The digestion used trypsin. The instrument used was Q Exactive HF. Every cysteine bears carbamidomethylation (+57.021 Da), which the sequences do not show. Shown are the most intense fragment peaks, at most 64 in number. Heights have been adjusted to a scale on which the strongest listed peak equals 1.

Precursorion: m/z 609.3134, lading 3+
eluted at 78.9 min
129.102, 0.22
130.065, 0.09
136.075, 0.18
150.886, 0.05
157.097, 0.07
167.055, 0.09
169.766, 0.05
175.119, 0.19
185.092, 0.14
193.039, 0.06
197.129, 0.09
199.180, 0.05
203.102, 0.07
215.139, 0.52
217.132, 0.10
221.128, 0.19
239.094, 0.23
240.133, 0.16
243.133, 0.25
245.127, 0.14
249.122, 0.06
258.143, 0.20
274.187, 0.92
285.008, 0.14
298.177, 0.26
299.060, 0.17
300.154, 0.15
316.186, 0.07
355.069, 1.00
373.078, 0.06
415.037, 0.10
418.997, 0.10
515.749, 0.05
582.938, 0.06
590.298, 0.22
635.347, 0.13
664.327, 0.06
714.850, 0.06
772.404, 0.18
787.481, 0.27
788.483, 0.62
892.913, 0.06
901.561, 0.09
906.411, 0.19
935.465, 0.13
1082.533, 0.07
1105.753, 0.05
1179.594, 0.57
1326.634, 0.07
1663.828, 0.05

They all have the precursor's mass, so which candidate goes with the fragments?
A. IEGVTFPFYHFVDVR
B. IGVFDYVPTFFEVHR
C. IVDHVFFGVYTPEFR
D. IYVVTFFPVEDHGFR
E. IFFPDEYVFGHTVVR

Final answer: A, IEGVTFPFYHFVDVR. Matched b and y ions by option: 10 for A, 2 for B, 1 for C, 1 for D and 2 for E.

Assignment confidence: almost certain, 99%
Peak annotations: 274.187 [y2], 1179.594 [y9], 215.139 [a2], 243.133 [b2], 590.298 [y9^2], 258.143 [GVT internal], 175.119 [y1], 772.404 [y6], 136.075 [immonium Y], 240.133 [GVT-H2O internal], 300.154 [b3], 935.465 [y7], 635.347 [y5], 1082.533 [y8]